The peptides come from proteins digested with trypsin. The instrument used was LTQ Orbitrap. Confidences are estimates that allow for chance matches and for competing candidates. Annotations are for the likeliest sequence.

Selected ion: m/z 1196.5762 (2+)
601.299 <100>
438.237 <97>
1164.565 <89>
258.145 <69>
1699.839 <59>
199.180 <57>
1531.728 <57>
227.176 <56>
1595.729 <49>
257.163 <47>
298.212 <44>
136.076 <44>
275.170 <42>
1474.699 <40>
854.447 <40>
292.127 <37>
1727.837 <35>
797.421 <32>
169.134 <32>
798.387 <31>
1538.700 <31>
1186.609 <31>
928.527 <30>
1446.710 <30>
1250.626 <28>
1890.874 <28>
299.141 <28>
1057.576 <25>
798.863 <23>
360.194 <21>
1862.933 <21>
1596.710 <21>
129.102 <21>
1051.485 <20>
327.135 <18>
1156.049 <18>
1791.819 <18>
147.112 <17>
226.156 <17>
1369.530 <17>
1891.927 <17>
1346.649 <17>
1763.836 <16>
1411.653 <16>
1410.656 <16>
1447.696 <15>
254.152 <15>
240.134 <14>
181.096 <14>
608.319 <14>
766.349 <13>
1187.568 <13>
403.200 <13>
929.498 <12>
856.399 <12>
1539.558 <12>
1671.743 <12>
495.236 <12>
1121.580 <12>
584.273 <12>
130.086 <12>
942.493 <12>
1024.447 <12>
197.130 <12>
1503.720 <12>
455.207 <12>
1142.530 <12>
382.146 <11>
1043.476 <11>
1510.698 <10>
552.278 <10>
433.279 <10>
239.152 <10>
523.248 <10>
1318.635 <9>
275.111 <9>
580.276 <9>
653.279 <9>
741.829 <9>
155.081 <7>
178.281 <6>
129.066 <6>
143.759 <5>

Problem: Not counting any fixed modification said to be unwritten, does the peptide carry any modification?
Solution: Yes, modified as follows: oxidation on M5 and carbamidomethylation on C11.

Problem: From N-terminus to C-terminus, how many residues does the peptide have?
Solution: The peptide has 19 residues.

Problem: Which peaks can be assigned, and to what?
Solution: y(1)-H2O at 129.102; y(1)-NH3 at 130.086; Imm-Y at 136.076; y(1) at 147.112; int GP at 155.081; int PV-CO at 169.134; int PV at 197.130; a(2) at 199.180; b(2) at 227.176; int GPV at 254.152; y(2)-H2O at 257.163; y(2)-NH3 at 258.145; y(2) at 275.170; b(3) at 298.212; int YY-CO at 299.141; int YY at 327.135; int PVY at 360.194; int AYM(ox) at 382.146; y(3) at 438.237; b(9)-H2O(2+) at 552.278; y(4)-NH3 at 584.273; y(4) at 601.299; b(5) at 608.319; y(6) at 797.421; y(7) at 854.447; b(9)-CH4SO at 1057.576; b(9) at 1121.580; y(9) at 1142.530; precursor-CH4SO(2+) at 1164.565; b(10)-CH4SO at 1186.609; precursor-H2O(2+) at 1187.568; b(10) at 1250.626; b(11)-CH4SO at 1346.649; b(11) at 1410.656; b(11) 13C at 1411.653; b(12)-CH4SO at 1474.699; a(12) at 1510.698; b(13)-CH4SO at 1531.728; b(12) at 1538.700; b(13) at 1595.729; y(13) at 1671.743; b(15)-CH4SO at 1727.837; b(15) at 1791.819

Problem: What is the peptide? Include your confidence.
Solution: IIAYM(ox)IERDEC(cam)QGPVYYQK
Probability correct: 0.99
Other contenders: none close

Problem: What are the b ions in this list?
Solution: b2, b3, b5, b9, b10, b11, b12, b13 and b15.